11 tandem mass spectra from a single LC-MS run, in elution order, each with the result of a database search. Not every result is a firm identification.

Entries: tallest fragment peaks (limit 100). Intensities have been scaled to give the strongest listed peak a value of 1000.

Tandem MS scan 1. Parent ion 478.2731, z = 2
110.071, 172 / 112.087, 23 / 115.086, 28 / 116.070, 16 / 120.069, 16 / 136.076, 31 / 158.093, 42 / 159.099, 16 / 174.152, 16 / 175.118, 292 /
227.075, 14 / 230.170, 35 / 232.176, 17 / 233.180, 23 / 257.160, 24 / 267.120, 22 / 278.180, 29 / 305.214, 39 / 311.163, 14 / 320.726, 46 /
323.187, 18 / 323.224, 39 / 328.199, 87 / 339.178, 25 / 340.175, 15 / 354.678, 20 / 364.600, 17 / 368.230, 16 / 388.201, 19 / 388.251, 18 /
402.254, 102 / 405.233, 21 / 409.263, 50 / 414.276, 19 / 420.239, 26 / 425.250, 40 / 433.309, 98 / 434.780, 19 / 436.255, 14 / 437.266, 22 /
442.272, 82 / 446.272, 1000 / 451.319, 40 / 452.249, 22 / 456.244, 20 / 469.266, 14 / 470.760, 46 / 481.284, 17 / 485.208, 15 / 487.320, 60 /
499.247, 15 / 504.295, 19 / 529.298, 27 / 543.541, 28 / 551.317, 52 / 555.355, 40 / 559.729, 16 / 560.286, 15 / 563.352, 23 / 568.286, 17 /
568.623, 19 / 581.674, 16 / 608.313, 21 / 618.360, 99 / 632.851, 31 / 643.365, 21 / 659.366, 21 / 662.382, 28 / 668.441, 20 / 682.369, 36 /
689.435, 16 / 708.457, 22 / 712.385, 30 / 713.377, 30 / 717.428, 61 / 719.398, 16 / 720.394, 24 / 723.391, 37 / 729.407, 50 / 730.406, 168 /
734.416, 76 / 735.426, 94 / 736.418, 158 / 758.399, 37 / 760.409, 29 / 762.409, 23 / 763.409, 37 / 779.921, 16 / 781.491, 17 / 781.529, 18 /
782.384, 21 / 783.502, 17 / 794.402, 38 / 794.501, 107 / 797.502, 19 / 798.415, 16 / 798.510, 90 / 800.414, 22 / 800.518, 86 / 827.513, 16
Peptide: [+42.0106]-MNILAPVR
Confidence: more likely than not, 65%
Neutral mass: 954.532 Da
Identified fragments:
immonium R-NH3: 112.087
y1-NH3: 158.093
y1: 175.118
y2-NH3: 257.160
y5++: 278.180
y4-NH3: 425.250
y4: 442.272
p-H2O++: 469.266
y5: 555.355
b5-NH3: 568.286
y6: 668.441
b6: 682.369
b7-H2O: 763.409

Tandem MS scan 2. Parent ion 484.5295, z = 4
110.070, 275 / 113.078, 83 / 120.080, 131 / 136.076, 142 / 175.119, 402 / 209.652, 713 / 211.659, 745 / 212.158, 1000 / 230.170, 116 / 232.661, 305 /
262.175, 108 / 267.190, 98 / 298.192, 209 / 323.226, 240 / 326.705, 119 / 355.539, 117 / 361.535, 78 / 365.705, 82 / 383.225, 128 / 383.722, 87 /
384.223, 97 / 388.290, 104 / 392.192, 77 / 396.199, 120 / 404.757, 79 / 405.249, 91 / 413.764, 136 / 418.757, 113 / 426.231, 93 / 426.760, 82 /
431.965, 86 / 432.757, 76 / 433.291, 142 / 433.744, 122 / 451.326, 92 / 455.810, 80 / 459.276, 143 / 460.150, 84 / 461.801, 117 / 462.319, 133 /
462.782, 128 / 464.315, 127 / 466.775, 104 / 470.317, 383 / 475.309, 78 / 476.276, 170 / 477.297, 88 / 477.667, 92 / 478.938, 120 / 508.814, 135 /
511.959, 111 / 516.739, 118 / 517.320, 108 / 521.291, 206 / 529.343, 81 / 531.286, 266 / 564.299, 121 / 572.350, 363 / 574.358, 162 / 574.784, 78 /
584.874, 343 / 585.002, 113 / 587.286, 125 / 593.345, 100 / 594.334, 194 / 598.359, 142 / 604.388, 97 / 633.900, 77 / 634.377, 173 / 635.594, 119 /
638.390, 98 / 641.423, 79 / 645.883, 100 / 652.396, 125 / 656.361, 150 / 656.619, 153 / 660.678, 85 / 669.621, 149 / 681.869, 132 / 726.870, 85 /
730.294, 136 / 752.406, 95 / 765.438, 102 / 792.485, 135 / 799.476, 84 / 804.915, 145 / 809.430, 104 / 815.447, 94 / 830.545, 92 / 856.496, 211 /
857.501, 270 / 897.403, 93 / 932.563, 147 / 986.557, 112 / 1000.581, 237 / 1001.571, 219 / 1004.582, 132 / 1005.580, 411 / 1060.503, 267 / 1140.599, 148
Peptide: no reliable match
Neutral mass: 1934.089 Da

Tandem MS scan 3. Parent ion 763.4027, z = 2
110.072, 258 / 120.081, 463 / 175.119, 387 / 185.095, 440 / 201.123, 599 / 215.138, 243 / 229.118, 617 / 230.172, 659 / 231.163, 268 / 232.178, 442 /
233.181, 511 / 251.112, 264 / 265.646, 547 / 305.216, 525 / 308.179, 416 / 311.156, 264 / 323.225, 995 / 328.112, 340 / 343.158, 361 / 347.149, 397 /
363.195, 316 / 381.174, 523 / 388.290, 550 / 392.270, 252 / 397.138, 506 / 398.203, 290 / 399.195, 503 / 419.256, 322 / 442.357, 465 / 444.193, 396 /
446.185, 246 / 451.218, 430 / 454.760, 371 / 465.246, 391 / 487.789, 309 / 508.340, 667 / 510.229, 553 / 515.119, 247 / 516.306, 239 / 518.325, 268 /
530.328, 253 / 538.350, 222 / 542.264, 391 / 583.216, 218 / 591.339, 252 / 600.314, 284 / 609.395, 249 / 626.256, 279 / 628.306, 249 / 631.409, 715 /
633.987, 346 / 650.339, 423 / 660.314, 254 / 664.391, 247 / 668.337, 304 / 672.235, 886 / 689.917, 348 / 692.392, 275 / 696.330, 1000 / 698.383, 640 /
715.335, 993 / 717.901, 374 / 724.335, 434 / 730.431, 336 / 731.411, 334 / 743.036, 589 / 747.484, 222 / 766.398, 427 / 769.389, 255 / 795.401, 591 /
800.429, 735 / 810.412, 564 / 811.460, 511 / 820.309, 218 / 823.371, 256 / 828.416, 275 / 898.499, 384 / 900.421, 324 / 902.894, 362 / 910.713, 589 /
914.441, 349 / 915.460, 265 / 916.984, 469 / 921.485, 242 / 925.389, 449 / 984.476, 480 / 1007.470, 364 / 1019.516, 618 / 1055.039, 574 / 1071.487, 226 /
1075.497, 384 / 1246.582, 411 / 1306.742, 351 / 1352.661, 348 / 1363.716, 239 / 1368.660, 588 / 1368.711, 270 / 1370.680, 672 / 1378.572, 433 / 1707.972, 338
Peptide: no reliable match
Neutral mass: 1524.791 Da

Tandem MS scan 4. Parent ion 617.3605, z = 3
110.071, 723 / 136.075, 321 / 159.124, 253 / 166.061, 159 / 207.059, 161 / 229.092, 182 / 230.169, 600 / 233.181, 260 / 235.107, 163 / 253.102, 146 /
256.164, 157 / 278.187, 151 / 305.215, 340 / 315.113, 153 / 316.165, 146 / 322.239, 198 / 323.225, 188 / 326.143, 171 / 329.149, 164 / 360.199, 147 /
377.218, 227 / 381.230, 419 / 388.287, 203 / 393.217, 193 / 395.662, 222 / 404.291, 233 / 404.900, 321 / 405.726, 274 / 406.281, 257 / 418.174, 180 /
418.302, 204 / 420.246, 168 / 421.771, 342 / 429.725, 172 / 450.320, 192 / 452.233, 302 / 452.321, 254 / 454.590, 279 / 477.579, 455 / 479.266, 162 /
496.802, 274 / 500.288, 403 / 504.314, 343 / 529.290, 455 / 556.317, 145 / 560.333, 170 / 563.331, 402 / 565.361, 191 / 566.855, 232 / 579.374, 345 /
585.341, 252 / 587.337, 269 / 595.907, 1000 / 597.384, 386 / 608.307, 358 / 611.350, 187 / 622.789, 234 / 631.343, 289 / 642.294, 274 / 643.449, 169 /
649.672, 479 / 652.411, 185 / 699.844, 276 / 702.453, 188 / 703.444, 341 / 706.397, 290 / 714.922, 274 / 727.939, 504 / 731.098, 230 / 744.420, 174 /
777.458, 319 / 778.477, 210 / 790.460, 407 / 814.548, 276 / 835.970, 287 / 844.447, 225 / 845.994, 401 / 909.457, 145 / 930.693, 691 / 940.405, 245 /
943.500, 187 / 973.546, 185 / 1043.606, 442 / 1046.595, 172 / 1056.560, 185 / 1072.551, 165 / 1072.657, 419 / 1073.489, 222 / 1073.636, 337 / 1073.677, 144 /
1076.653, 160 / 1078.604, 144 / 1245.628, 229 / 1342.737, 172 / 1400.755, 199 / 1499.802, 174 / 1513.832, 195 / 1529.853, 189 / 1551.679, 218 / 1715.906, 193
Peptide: unknown
Neutral mass: 1849.060 Da

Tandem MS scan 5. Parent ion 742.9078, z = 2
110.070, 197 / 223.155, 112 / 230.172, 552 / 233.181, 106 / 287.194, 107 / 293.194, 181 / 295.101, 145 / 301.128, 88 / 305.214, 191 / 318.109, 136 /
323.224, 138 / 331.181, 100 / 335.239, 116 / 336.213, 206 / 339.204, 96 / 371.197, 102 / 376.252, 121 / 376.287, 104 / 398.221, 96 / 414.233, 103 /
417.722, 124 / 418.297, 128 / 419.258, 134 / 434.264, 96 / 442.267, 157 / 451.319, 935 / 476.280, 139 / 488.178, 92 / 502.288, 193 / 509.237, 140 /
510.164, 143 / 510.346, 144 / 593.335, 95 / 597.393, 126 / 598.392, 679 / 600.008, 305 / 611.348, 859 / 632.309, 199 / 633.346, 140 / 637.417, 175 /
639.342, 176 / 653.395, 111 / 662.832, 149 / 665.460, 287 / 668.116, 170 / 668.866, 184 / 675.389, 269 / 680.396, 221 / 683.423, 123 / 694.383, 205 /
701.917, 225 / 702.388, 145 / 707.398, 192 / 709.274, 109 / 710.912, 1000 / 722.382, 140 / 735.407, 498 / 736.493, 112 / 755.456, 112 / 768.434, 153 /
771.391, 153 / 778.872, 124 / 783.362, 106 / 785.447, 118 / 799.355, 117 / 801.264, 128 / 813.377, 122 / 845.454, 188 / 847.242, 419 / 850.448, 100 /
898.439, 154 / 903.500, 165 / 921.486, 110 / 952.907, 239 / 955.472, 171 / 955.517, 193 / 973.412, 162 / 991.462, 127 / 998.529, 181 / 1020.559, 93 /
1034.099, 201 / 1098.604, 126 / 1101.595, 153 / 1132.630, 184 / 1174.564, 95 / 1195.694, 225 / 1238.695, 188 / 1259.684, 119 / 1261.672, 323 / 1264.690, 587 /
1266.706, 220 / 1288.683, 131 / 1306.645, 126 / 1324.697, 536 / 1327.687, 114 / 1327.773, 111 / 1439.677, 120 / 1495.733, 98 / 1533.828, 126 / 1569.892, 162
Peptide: [+304.2071]-GNYM[+15.9949]TFK[+304.2071]
Confidence: less likely, 30%
Neutral mass: 1483.801 Da
Identified fragments:
tag ion: 305.214
y1: 451.319
b2: 476.280
y2: 598.392
a3: 611.348
b3: 639.342
p-CH4SO++: 710.912
b4-CH4SO: 722.382

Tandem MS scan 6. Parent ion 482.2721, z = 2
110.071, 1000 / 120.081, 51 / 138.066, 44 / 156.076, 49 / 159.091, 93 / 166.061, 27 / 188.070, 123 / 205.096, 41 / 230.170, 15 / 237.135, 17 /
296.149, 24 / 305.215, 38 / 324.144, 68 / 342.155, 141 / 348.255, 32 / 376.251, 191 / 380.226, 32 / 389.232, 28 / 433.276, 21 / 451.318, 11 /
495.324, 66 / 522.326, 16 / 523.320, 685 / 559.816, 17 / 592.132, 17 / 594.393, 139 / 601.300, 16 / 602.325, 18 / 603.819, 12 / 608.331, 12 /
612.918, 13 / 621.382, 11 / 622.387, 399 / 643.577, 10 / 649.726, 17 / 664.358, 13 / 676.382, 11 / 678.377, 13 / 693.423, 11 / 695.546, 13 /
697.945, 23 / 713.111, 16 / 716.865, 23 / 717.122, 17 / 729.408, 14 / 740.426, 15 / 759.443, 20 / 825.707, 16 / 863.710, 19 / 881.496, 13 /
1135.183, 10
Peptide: none found
Neutral mass: 962.530 Da

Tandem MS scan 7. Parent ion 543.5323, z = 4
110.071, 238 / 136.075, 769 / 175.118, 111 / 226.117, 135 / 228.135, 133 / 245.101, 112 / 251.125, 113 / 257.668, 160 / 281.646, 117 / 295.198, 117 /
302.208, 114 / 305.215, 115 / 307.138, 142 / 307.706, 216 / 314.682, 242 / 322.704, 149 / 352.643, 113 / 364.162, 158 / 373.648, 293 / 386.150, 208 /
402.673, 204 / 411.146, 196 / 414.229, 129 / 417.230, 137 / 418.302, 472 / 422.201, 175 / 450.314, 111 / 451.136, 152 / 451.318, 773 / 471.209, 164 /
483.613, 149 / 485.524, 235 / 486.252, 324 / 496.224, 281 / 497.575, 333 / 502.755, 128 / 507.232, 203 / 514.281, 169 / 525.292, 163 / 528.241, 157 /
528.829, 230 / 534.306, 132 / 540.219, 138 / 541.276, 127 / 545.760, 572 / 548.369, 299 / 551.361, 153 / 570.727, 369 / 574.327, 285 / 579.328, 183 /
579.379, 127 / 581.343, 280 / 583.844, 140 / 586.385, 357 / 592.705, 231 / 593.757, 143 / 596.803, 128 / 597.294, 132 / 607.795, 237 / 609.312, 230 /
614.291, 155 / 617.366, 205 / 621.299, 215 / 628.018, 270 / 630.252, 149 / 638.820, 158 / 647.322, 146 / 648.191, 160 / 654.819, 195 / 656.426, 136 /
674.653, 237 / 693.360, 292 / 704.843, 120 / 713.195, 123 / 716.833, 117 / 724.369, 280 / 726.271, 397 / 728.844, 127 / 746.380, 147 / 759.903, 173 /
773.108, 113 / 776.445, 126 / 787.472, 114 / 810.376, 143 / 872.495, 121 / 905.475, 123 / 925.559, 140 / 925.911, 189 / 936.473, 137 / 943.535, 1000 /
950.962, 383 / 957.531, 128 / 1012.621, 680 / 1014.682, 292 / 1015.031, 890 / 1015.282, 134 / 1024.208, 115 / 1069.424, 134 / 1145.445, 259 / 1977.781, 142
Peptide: no reliable match
Neutral mass: 2170.100 Da

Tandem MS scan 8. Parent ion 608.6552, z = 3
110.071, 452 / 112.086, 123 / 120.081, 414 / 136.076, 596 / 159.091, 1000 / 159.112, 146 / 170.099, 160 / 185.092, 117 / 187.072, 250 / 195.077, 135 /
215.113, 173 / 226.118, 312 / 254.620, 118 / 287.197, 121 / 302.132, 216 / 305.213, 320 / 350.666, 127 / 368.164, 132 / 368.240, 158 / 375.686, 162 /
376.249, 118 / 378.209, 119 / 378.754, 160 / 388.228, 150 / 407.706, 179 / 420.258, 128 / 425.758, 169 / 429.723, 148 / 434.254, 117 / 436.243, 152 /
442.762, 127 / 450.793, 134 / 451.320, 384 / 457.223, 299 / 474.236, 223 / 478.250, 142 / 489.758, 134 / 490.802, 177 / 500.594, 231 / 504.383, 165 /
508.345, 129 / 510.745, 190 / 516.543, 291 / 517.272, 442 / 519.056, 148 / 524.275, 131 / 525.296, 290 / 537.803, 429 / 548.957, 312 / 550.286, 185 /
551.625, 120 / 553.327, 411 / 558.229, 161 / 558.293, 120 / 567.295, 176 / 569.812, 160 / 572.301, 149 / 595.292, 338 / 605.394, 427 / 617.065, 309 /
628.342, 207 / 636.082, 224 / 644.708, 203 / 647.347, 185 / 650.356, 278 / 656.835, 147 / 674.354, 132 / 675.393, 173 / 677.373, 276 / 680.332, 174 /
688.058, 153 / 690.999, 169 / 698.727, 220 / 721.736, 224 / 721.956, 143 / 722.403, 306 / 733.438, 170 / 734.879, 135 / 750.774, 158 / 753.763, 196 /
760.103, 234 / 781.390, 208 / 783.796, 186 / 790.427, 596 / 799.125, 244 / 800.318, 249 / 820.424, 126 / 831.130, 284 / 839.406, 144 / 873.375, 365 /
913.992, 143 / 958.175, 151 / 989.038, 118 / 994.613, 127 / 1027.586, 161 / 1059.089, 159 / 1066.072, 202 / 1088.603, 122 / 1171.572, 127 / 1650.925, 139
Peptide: none found
Neutral mass: 1822.944 Da

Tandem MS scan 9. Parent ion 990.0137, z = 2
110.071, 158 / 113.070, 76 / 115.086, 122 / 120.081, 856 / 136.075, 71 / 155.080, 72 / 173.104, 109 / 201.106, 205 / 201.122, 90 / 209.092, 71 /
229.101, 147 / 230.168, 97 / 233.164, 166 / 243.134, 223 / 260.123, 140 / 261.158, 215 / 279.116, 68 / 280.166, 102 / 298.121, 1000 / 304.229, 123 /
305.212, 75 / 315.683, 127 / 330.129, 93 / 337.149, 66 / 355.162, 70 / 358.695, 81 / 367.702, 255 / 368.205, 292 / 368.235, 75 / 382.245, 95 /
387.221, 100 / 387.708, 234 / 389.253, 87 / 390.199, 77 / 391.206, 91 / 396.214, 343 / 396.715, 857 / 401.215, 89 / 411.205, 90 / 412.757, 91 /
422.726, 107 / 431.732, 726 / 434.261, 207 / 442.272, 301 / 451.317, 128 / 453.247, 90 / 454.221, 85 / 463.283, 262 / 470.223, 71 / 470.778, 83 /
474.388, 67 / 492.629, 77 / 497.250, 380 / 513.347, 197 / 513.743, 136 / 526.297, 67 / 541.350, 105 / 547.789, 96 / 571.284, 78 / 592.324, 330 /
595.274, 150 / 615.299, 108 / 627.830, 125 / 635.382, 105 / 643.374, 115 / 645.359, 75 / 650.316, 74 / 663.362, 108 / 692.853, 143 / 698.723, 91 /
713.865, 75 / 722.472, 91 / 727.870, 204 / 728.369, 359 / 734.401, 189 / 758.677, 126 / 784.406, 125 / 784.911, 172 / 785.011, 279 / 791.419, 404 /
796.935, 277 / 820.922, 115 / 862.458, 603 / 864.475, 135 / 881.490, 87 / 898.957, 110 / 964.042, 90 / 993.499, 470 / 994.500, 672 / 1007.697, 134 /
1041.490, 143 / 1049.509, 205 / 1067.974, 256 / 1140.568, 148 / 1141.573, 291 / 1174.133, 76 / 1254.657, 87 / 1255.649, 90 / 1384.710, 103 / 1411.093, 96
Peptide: no reliable match
Neutral mass: 1978.013 Da

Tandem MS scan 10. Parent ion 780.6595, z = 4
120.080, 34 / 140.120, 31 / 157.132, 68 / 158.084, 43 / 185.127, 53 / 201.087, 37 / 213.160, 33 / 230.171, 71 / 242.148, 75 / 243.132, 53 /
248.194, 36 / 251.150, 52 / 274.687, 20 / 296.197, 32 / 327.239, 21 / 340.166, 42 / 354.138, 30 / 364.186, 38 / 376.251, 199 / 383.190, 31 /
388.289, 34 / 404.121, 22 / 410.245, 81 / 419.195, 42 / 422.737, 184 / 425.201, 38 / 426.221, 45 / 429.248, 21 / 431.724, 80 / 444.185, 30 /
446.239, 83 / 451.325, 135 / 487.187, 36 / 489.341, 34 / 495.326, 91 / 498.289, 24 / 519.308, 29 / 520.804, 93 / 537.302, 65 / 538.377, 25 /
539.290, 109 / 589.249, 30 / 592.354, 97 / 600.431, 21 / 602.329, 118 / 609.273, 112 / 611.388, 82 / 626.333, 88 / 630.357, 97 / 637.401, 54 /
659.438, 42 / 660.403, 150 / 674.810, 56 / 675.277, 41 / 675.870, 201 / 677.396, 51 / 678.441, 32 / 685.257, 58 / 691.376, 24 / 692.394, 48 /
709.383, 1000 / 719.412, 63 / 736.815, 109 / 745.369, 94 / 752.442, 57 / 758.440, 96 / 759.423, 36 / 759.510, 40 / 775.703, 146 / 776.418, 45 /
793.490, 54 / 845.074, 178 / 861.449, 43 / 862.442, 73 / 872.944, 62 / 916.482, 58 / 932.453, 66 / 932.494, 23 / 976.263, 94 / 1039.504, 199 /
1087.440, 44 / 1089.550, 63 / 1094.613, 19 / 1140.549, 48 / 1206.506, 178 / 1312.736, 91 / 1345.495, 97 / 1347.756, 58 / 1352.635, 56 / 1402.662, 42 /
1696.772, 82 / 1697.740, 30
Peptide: no peptide assigned
Neutral mass: 3118.609 Da

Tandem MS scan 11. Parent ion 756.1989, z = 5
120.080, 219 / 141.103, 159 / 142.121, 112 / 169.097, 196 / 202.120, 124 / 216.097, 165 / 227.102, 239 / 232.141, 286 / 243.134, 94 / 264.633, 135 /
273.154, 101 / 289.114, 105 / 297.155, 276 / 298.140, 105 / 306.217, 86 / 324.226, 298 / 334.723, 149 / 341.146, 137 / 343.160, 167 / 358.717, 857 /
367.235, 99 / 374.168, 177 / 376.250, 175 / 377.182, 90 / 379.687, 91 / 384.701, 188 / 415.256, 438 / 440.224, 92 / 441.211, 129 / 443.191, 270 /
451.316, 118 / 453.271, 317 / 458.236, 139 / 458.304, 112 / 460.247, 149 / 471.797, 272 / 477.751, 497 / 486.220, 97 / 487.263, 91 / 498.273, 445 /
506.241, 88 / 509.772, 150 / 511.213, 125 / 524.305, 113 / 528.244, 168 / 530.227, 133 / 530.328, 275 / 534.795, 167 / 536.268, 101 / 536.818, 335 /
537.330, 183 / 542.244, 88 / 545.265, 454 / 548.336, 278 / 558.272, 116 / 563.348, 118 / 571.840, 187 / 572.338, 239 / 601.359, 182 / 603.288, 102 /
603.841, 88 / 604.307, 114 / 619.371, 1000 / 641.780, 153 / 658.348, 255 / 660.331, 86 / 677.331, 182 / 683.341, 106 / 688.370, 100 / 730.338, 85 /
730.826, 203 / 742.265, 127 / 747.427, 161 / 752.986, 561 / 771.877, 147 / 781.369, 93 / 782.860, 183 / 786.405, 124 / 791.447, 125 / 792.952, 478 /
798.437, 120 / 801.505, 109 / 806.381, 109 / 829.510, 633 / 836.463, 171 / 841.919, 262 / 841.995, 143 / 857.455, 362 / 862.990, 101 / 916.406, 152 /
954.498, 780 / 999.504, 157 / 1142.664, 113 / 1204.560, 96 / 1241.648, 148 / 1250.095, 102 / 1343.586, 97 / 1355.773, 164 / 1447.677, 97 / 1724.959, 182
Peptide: no reliable match
Neutral mass: 3775.958 Da

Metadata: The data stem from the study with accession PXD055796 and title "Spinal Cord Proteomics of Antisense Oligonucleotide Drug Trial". Sample: Homo sapiens. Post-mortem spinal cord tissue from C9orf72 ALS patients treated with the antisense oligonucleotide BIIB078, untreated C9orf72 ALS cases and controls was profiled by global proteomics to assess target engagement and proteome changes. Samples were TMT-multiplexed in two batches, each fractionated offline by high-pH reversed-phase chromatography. Recorded for this sample: run type: fraction series; material: spinal cord tissue; extract: high-pH reversed-phase peptide fraction; fraction: 05. Digestion enzyme: trypsin. Note that the data were acquired on Orbitrap Astral with HCD fragmentation.